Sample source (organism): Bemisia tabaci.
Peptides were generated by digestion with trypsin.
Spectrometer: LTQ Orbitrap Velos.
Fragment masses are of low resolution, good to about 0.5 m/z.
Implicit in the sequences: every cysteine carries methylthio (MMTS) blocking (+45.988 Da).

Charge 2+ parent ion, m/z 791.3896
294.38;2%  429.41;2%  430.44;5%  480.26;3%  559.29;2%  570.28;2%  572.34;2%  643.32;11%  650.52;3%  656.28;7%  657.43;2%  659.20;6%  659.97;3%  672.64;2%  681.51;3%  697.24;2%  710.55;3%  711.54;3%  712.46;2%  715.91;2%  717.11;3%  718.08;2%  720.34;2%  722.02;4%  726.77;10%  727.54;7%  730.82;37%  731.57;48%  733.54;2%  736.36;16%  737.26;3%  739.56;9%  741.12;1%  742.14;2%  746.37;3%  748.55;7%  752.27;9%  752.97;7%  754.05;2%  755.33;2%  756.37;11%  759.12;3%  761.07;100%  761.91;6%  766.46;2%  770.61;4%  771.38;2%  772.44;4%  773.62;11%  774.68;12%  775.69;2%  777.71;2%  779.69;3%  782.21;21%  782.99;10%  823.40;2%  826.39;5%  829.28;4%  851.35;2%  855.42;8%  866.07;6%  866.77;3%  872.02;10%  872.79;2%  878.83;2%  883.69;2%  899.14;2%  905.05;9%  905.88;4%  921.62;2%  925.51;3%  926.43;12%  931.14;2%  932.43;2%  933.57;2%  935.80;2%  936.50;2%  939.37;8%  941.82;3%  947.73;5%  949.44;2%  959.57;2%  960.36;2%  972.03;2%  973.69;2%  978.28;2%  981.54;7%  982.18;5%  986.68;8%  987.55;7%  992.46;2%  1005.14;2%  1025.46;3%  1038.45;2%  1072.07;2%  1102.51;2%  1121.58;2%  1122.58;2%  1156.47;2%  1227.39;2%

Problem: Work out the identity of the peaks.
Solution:
y4: 480.26
y5: 643.32
y6: 756.37
y7: 855.42
y8: 926.43
y9: 1025.46
b6: 656.28
b8: 826.39
b10: 1102.51
precursor-H2O++: 782.21
b6 isotope: 657.43

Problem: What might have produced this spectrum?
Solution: AIEDQVAVIYCGVR
Certainty: confident, 98%

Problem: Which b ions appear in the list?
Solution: b6, b8 and b10.